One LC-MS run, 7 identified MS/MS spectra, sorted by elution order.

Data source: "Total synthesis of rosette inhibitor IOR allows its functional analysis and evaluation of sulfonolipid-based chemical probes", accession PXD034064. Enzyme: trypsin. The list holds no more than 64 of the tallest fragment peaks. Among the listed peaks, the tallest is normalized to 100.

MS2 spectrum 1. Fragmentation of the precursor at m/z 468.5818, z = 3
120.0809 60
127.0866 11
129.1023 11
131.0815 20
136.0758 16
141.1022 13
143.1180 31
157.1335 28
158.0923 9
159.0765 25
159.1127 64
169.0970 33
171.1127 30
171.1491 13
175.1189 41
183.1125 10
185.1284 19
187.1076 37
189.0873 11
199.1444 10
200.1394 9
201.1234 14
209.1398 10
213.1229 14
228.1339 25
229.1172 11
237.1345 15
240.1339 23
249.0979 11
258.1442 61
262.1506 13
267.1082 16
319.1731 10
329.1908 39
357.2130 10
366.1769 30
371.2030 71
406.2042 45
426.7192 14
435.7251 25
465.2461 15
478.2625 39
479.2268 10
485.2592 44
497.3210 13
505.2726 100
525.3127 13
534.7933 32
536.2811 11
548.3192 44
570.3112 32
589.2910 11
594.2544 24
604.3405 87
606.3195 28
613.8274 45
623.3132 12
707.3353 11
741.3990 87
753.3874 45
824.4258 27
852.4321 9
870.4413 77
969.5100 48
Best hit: RTAPVSEDPYLR (0.90)
Elemental formula: C61H98N18O20
Share of listed intensity explained: 18%
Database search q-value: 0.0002
Species: Salpingoeca rosetta
Neutral mass: 1402.724 Da
Peak labels: y1 175.1189 | y4 548.3192 | b3 329.1908 | b5 525.3127 | b7 741.3990 | b7(2+) 371.2030 | y1-17 158.0923 | a5 497.3210 | imm Y 136.0758
Probable co-eluting peptide: LAFQTTTR (2+, m/z 469.26): b2 185.1284 | y4 478.2625 | y5 606.3195 | y6 753.3874 | y7 824.4258

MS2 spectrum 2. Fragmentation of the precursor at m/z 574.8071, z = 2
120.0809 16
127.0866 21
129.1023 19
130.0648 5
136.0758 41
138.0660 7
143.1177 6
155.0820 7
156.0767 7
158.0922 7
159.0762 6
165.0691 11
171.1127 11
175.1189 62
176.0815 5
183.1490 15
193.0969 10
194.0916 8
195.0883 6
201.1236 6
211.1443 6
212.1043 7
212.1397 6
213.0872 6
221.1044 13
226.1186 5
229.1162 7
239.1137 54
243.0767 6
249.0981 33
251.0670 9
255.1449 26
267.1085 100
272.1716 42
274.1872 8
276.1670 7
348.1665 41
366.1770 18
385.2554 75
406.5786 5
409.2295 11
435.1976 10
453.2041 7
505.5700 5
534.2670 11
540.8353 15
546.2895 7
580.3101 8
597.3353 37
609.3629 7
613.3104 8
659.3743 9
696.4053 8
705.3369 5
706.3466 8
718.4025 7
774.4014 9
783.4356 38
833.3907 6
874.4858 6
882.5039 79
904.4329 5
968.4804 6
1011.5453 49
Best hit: HEVSVPDLPR (0.99)
Elemental formula: C50H81N15O16
Share of listed intensity explained: 67%
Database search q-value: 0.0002
Species: Salpingoeca rosetta
Neutral mass: 1147.600 Da
Peak labels: y1 175.1189 | y2 272.1716 | y3 385.2554 | y5 597.3353 | y6 696.4053 | y7 783.4356 | y8 882.5039 | y9 1011.5453 | b2 267.1085 | b3 366.1770 | b4 453.2041 | y1-17 158.0922 | y2-17 255.1449 | y5-17 580.3101 | b2-18 249.0981 | b3-18 348.1665 | b4-18 435.1976 | b5-18 534.2670 | a2 239.1137 | int LP-28 183.1490 | int EV-28 201.1236 | int LP 211.1443 | int PD 213.0872 | int EV 229.1162

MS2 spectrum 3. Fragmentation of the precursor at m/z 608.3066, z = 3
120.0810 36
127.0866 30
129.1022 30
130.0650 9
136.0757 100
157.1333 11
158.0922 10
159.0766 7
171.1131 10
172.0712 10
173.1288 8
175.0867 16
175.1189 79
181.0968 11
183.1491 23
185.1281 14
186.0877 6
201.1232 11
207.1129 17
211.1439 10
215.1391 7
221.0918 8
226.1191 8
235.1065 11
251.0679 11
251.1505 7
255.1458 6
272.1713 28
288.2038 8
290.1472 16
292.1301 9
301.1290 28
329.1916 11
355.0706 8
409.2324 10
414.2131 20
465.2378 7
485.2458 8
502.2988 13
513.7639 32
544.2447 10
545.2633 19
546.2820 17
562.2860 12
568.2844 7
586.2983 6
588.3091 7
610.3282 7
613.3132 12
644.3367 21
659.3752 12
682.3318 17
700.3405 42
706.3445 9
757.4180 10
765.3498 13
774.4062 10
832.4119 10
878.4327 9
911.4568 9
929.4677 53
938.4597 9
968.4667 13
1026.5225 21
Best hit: YHLATNPPPSQDVLDR (0.99)
Elemental formula: C80H123N23O26
Share of listed intensity explained: 49%
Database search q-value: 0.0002
Species: Salpingoeca rosetta
Neutral mass: 1821.898 Da
Peak labels: y1 175.1189 | y2 290.1472 | y4 502.2988 | y7 832.4119 | y8 929.4677 | y8(2+) 465.2378 | y9 1026.5225 | y9(2+) 513.7639 | y10(2+) 562.2860 | b2 301.1290 | b3 414.2131 | b4 485.2458 | b5 586.2983 | b6 700.3405 | y1-17 158.0922 | y8-18 911.4568 | b5-18 568.2844 | b6-18 682.3318 | int LA-28 157.1333 | int LA 185.1281 | int HL 251.1505 | imm Y 136.0757

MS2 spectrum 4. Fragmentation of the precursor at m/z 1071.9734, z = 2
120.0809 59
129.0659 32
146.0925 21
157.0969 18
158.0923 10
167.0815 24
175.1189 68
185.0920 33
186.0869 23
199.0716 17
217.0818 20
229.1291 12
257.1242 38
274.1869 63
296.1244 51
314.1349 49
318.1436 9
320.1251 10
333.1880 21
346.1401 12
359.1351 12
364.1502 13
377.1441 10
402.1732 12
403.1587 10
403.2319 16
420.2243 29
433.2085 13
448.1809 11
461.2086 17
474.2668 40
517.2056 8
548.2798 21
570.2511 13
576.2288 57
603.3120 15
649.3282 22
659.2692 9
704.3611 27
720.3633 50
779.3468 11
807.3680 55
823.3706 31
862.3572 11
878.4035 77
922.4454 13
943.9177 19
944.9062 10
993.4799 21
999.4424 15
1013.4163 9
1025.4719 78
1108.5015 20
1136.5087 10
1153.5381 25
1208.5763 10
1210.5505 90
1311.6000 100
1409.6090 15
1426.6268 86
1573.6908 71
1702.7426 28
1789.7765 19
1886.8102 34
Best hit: AGQPSEFDTGQFACTEAEVR (0.90)
Species: Salpingoeca rosetta
Neutral mass: 2141.932 Da
Peak labels: y1 175.1189 | y2 274.1869 | y3 403.2319 | y4 474.2668 | y5 603.3120 | y6 704.3611 | y7 807.3680 | y8 878.4035 | y9 1025.4719 | y10 1153.5381 | y11 1210.5505 | y12 1311.6000 | y13 1426.6268 | y14 1573.6908 | y15 1702.7426 | y16 1789.7765 | y17 1886.8102 | y17(2+) 943.9177 | b2 129.0659 | b3 257.1242 | b6 570.2511 | y1-17 158.0923 | y10-17 1136.5087 | y13-17 1409.6090 | y18-17(2+) 999.4424 | a3 229.1291 | int PS-28 157.0969 | int PS-18 167.0815 | int PS 185.0920 | int GQ 186.0869 | int SE-18 199.0716 | int SE 217.0818 | int PSE-18 296.1244 | int PSE 314.1349 | int SEF-18 346.1401 | int SEF 364.1502 | int PSEFD 576.2288 | imm F 120.0809

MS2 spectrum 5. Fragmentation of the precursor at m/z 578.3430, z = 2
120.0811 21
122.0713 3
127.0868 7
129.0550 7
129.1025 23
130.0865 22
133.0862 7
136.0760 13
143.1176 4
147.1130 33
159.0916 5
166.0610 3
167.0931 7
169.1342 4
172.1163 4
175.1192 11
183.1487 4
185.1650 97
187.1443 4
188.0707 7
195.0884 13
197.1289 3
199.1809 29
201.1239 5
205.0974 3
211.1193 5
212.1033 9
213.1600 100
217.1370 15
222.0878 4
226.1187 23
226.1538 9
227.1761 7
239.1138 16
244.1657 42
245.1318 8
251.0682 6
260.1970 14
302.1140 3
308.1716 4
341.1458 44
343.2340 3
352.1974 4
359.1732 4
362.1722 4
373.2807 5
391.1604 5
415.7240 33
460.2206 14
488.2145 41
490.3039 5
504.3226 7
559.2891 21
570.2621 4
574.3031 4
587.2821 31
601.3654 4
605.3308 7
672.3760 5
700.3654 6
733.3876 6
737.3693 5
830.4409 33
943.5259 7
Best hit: VLLPQDFVPK (0.99)
Elemental formula: C56H90N12O14
Share of listed intensity explained: 70%
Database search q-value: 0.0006
Species: Salpingoeca rosetta
Neutral mass: 1154.671 Da
Peak labels: y1 147.1130 | y2 244.1657 | y3 343.2340 | y4 490.3039 | y5 605.3308 | y6 733.3876 | y7 830.4409 | y7(2+) 415.7240 | y8 943.5259 | b2 213.1600 | y1-18 129.1025 | y1-17 130.0865 | y2-18 226.1538 | a2 185.1650 | int VP-28 169.1342 | int VP 197.1289 | int LL-28 199.1809 | int PQ 226.1187 | int LL 227.1761 | int PQD 341.1458 | int DFV 362.1722 | int QDF 391.1604 | int PQDF 488.2145 | int PQDFV 587.2821 | imm F 120.0811

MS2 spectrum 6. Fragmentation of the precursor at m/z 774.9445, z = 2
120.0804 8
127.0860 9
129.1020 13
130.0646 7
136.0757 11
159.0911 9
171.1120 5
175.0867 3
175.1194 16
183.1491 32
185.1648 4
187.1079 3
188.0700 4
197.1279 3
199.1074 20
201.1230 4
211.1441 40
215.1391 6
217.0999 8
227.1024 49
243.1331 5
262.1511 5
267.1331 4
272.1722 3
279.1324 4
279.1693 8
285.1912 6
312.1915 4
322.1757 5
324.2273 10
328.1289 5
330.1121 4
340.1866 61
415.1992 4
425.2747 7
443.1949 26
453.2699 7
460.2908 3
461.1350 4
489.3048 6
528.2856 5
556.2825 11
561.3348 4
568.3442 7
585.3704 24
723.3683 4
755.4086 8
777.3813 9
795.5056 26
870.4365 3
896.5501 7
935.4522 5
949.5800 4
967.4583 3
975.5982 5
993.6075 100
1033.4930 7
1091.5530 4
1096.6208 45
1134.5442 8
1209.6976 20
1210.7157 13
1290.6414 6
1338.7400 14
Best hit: LPELCPTPIPILSR (0.90)
Species: Salpingoeca rosetta
Neutral mass: 1547.874 Da
Peak labels: y1 175.1194 | y2 262.1511 | y5 585.3704 | y7 795.5056 | y8 896.5501 | y9 993.6075 | y10 1096.6208 | y11 1209.6976 | y12 1338.7400 | b2 211.1441 | b3 340.1866 | b4 453.2699 | b5 556.2825 | y5-17 568.3442 | y9-18 975.5982 | b3-18 322.1757 | a2 183.1491 | a3 312.1915 | a4 425.2747 | a5 528.2856 | int PT-28 171.1120 | int PT 199.1074 | int LS 201.1230 | int EL-28 215.1391 | int LC 217.0999 | int PE 227.1024 | int EL 243.1331 | int IPI 324.2273 | int LCPT 415.1992 | int PELC 443.1949

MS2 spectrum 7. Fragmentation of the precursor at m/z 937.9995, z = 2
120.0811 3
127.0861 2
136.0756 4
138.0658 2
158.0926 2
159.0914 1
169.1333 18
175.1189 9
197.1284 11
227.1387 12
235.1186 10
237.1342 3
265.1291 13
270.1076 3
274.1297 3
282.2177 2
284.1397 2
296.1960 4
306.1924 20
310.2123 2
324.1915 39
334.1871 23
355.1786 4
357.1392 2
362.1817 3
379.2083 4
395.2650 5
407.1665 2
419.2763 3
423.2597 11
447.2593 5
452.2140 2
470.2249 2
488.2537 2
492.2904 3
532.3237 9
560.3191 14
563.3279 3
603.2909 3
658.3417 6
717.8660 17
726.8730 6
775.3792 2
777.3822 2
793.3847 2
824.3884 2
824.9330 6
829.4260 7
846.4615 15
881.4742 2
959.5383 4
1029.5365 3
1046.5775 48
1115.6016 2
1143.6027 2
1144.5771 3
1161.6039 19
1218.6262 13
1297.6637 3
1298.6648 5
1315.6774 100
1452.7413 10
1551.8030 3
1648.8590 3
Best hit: [Acetyl]-ALPVHPGDSLPWALGFR (0.99)
Elemental formula: C89H131N23O22
Share of listed intensity explained: 88%
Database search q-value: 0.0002
Species: Salpingoeca rosetta
Neutral mass: 1873.984 Da
Peak labels: y1 175.1189 | y3 379.2083 | y4 492.2904 | y5 563.3279 | y7 846.4615 | y8 959.5383 | y9 1046.5775 | y10 1161.6039 | y11 1218.6262 | y12 1315.6774 | y12(2+) 658.3417 | y13 1452.7413 | y13(2+) 726.8730 | y14 1551.8030 | y15 1648.8590 | y15(2+) 824.9330 | y16(2+) 881.4742 | b2 227.1387 | b3 324.1915 | b4 423.2597 | b5 560.3191 | b8 829.4260 | b10 1029.5365 | y1-17 158.0926 | y3-17 362.1817 | y10-18 1143.6027 | y10-17 1144.5771 | y12-18 1297.6637 | y13-18(2+) 717.8660 | a3 296.1960 | a4 395.2650 | a5 532.3237 | int PV-28 169.1333 | int PV 197.1284 | int HP 235.1186 | int VH 237.1342 | int PGD 270.1076 | int PW 284.1397 | int LPV 310.2123 | int PVH 334.1871 | int PWA 355.1786 | int PGDS 357.1392 | int HPGD 407.1665 | int PGDSL 470.2249 | int PVHPGD 603.2909 | imm F 120.0811 | imm W 159.0914 | y12-18+i 1298.6648